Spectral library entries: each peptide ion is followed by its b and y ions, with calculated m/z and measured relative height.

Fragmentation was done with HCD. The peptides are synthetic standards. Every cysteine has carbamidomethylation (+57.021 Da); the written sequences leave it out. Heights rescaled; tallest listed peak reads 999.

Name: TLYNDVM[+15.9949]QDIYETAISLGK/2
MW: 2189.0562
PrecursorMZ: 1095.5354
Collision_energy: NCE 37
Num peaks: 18
147.11 140 y1
204.13 699 y2
215.14 519 b2
317.22 300 y3
378.20 100 b3
404.25 999 y4
492.25 30 b4
517.33 360 y5
588.37 280 y6
607.27 100 b5
689.42 280 y7
706.34 40 b6
818.46 200 y8
853.38 30 b7
981.53 310 y9
1094.61 110 y10
1209.64 100 y11
1337.69 110 y12

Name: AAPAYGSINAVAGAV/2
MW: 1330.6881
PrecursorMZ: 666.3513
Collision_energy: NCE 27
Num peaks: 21
118.09 827 y1
143.08 207 b2
189.12 999 y2
240.13 396 b3
246.14 637 y3
311.17 551 b4
317.18 844 y4
416.25 207 y5
474.23 620 b5
531.26 190 b6
601.33 103 y7
618.29 121 b7
731.37 190 b8
845.42 258 b9
858.47 103 y10
916.45 827 b10
1015.52 672 b11
1021.53 103 y11
1086.56 310 b12
1143.58 517 b13
1214.62 172 b14

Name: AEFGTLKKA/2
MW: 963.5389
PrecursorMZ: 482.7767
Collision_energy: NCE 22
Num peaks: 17
201.09 609 b2
218.15 140 y2
346.24 50 y3
348.16 100 b3
382.74 999 y7^2
405.18 30 b4
438.25 240 b8^2
447.26 410 y8^2
459.33 50 y4
506.22 30 b5
560.38 60 y5
617.40 330 y6
619.31 70 b6
747.40 50 b7
764.47 689 y7
875.50 20 b8
893.51 20 y8

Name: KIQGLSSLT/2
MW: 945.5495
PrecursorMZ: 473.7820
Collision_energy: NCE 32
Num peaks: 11
120.07 999 y1
233.15 130 y2
242.19 40 b2
270.68 20 b5^2
370.24 90 b3
407.21 20 y4
427.27 90 b4
540.35 210 b5
627.38 120 b6
714.41 619 b7
827.50 280 b8

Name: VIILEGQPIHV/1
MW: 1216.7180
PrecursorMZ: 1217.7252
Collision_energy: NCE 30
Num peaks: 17
213.16 170 b2
255.15 719 y2
326.24 220 b3
368.23 40 y3
439.33 150 b4
465.28 999 y4
568.37 150 b5
625.39 50 b6
650.36 230 y6
753.45 200 b7
779.40 90 y7
850.50 60 b8
892.49 120 y8
963.59 60 b9
1005.57 60 y9
1100.65 240 b10
1118.66 100 y10

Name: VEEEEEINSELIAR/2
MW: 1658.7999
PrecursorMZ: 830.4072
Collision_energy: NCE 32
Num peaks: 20
175.12 170 y1
229.12 669 b2
246.16 290 y2
358.16 260 b3
359.24 150 y3
472.32 200 y4
487.20 130 b4
601.37 130 y5
616.25 70 b5
688.40 300 y6
745.29 80 b6
802.44 999 y7
858.37 30 b7
915.53 709 y8
1044.57 619 y9
1173.61 609 y10
1302.65 380 y11
1414.66 50 b12
1431.70 400 y12
1560.74 50 y13